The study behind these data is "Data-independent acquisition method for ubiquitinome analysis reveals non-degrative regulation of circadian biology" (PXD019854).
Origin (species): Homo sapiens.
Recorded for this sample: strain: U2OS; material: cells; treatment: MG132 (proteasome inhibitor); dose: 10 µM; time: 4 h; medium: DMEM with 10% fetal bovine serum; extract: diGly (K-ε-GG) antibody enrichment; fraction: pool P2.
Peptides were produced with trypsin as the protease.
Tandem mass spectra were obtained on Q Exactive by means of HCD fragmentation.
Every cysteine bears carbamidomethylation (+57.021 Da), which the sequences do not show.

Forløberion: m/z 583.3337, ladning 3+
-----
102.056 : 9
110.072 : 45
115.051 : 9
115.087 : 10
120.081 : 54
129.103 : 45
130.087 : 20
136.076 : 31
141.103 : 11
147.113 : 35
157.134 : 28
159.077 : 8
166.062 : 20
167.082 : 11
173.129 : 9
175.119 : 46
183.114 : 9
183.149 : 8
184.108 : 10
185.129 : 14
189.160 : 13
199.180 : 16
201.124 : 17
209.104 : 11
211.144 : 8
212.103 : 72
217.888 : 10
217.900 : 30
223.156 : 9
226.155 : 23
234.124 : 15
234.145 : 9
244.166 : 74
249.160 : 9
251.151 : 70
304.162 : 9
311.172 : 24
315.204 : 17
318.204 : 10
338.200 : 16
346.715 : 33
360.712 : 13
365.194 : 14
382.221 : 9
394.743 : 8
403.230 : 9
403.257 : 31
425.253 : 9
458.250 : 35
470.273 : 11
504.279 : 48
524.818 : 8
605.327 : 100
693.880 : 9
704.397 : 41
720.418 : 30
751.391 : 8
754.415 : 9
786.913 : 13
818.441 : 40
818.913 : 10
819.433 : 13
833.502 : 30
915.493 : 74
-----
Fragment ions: 175.119 y1, 304.162 y2, 403.230 y3, 504.279 y4, 605.327 y5, 704.397 y6, 818.441 y7, 915.493 y8, 458.250 y8 2+, 251.151 b2, 365.194 b3, 720.418 b5, 360.712 b5 2+, 833.502 b6, 223.156 a2, 173.129 int(VT-CO), 183.114 int(VT-H2O), 183.149 int(LP-CO), 184.108 int(PN-CO), 201.124 int(VT), 211.144 int(LP), 212.103 int(PN), 311.172 int(PNV), 470.273 int(NK(gg)L), 102.056 immonium E, 110.072 immonium H
Assignment: LHNK(gg)LLPNVTTVER
Confidence: 0.99
Mods: a diglycine remnant of ubiquitin on K4 | Intensity explained: 53% | Bonds covered: 11 of 13 | Measured neutral mass: 1746.979 Da